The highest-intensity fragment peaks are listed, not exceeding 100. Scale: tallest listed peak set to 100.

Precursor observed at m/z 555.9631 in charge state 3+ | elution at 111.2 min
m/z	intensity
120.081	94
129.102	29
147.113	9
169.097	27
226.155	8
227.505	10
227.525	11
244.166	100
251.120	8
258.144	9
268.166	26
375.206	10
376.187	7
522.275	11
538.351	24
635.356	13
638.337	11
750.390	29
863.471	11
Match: EKPAVMFLDLFMPK - 99%
Monoisotopic mass: 1664.8670 Da
Precursor error: +0.3 ppm
Bond coverage: 8 of 13
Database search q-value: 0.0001
Protein match: Response regulator (MXAN_6012, Q1CZM6)
Measured neutral mass: 1664.867 Da
Stretches of unproven order: E1-K2, P3-F7
Annotated peaks: 120.081 [imm(F)]; 129.102 [y1-H2O]; 147.113 [y1]; 169.097 [b3-H2O(2+)]; 226.155 [y2-H2O]; 244.166 [y2]; 258.144 [b2]; 268.166 [internal PAV]; 375.206 [y3]; 376.187 [internal FLD]; 522.275 [y4]; 635.356 [y5]; 638.337 [b6-H2O]; 750.390 [y6]; 863.471 [y7]

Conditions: The sample was sourced from Myxococcus xanthus DK 1622. The sample: strain: DK1622 derivative. Proteolytic enzyme: trypsin. Source instrument: Q Exactive.